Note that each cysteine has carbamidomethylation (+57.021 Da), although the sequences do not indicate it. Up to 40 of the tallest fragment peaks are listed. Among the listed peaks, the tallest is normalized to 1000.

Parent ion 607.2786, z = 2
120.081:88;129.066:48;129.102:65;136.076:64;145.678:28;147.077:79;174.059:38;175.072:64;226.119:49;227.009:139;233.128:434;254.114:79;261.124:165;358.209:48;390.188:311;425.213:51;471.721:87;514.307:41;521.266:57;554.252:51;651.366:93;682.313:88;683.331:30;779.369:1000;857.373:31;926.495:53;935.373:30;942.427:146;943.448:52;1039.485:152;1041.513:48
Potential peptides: {"SSPYPQEYSR": 0.99}
Modified residues: none; Calculated mass: 1212.5411 Da; Precursor mass error: +1.3 ppm; Backbone bonds with an ion: 6 of 9; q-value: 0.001; Protein match: Histone acetyltransferase KAT6A (KAT6A, Q92794); Protein positions: 524-533; Organism: Homo sapiens; Measured neutral mass: 1212.543 Da
Peaks accounted for: 136.08 immonium Y, 147.08 a2, 175.07 b2, 226.12 int(PQ), 233.13 int(PY-28), 254.11 b3-18, 261.12 int(PY), 390.19 y6^2+, 425.21 y3, 471.72 y7^2+, 554.25 y4, 682.31 y5, 779.37 y6, 935.37 b8-17, 942.43 y7, 1039.49 y8

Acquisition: The sample comes from Homo sapiens. The enzyme used for digestion was trypsin. Setup: Orbitrap Exploris 480, HCD.